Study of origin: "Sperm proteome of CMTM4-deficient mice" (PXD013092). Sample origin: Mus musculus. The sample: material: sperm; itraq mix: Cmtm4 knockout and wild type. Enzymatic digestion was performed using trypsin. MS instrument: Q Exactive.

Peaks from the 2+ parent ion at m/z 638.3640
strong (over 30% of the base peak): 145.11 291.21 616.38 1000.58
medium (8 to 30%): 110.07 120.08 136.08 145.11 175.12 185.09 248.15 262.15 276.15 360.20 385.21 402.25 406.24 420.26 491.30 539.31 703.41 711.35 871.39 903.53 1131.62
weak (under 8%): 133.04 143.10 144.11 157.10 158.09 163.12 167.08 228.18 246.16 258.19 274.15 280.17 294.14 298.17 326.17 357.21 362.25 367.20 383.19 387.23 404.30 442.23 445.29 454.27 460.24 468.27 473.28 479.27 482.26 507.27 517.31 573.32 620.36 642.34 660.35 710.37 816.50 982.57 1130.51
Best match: [+144.1021]-MPSLSPIDK[+144.1021]
Confidence: 0.99
Alternative assignments: none
Modified residues: an iTRAQ 4-plex tag on the N-terminus and an iTRAQ 4-plex tag on K9
Calculated monoisotopic mass: 1274.7148 Da
Precursor mass error: -1.1 ppm
Matched intensity: 60%
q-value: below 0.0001
Source protein: Unconventional myosin-Ib (Myo1b, P46735)
Residues: 860-868
Peak labels: y1 at 291.21, y4 at 616.38, cleaved tag at 145.11, y8 at 1000.58, y5 at 703.41, y2 at 406.24, b1 at 276.15, a1 at 248.15, int. PSLS at 385.21, int. PS at 185.09, y7 at 903.53, y8-H2O at 982.57, y6 at 816.50, int. PSL-H2O at 280.17, b3 at 460.24, int. PSL at 298.17, int. PID at 326.17, b5-H2O at 642.34, int. PS-H2O at 167.08, b4 at 573.32, int. PS-CO at 157.10, int. PSLSP at 482.26, b5 at 660.35, b3-H2O at 442.23